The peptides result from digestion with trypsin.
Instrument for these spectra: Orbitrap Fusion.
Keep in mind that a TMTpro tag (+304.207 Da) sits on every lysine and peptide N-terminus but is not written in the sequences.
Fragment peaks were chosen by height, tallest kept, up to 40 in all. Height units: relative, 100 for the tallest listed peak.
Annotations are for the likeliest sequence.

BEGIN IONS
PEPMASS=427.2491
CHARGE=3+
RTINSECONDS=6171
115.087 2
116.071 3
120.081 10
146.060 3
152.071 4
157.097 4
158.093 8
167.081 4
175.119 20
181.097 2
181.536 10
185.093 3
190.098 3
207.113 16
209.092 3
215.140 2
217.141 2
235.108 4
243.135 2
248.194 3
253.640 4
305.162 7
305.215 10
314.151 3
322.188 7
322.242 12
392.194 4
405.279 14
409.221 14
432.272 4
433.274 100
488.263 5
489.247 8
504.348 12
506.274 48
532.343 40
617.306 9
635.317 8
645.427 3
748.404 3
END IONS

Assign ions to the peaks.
{"y1 +R": 175.119, "y2 +F": 322.188, "y3 +S": 409.221, "y4 +P": 506.274, "y4++": 253.640, "y5 +E": 635.317, "y6 +L": 748.404, "b1 +Q": 433.274, "b2 +V": 532.343, "b3 +L": 645.427, "y1-NH3": 158.093, "y2-NH3": 305.162, "y3-NH3": 392.194, "y4-H2O": 488.263, "y4-NH3": 489.247, "y5-H2O": 617.306, "a1": 405.279, "a2": 504.348, "internal PS-CO": 157.097, "internal PS-H2O": 167.081, "internal PS": 185.093, "internal SF-CO": 207.113, "internal LE-CO": 215.140, "internal SF": 235.108, "internal LE": 243.135, "immonium F": 120.081, "cleaved tag": 305.215}

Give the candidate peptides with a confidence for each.
QVLEPSFR (confidence 0.99)

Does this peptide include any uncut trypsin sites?
None present.